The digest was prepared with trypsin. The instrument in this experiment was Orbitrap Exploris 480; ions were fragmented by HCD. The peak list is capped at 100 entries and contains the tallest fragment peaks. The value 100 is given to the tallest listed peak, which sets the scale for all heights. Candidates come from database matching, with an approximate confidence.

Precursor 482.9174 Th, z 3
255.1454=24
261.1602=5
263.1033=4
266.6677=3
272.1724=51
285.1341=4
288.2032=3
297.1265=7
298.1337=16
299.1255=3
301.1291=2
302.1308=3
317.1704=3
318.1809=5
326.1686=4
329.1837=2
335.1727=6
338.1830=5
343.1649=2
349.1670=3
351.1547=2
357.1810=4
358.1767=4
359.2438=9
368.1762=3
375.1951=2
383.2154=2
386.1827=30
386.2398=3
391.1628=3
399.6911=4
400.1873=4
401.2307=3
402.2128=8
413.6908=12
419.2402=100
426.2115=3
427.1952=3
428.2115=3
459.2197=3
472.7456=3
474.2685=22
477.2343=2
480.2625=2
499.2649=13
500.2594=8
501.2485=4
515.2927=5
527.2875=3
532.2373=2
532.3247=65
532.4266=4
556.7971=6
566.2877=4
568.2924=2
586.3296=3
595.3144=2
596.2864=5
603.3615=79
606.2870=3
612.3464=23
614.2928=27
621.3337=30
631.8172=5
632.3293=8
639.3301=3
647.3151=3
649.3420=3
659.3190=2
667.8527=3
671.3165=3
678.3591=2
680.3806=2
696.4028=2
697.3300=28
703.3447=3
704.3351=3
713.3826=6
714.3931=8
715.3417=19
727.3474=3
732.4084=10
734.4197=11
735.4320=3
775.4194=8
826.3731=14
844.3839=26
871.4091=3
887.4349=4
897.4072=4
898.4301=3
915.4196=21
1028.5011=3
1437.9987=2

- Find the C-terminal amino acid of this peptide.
  Residue: arginine (R).

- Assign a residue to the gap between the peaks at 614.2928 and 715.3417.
  The interval measures 101.0489 and matches threonine (T), residue mass 101.0477.

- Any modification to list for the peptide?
  No, nothing to report.

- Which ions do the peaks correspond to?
  419.2402 [y3] | 603.3615 [y5] | 532.3247 [y4] | 272.1724 [y2] | 386.1827 [b3] | 697.3300 [b6-H2O] | 614.2928 [b5] | 844.3839 [b7] | 255.1454 [y2-NH3] | 915.4196 [b8] | 715.3417 [b6] | 826.3731 [b7-H2O] | 499.2649 [b4] | 413.6908 [b7-H2O++] | 732.4084 [y6] | 714.3931 [y6-H2O] | 402.2128 [y3-NH3] | 261.1602 [internal FL] | 515.2927 [y4-NH3] | 596.2864 [b5-H2O] | 358.1767 [b6++] | 897.4072 [b8-H2O] | 285.1341 [internal HF] | 266.6677 [y4++] | 1028.5011 [b9] | 349.1670 [b6-H2O++] | 368.1762 [b3-H2O] | 586.3296 [y5-NH3] | 401.2307 [y3-H2O] | 477.2343 [internal FLDT]

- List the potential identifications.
  THFLDTEALFPR
Confidence: 98%

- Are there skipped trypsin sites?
  It has none.

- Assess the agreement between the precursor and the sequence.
  Error 0.0 ppm vs. calculated m/z 482.9174.

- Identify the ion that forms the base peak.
  The identity of the m/z 419.2402 peak is y3: the last 3 residues (FPR), charge 1+.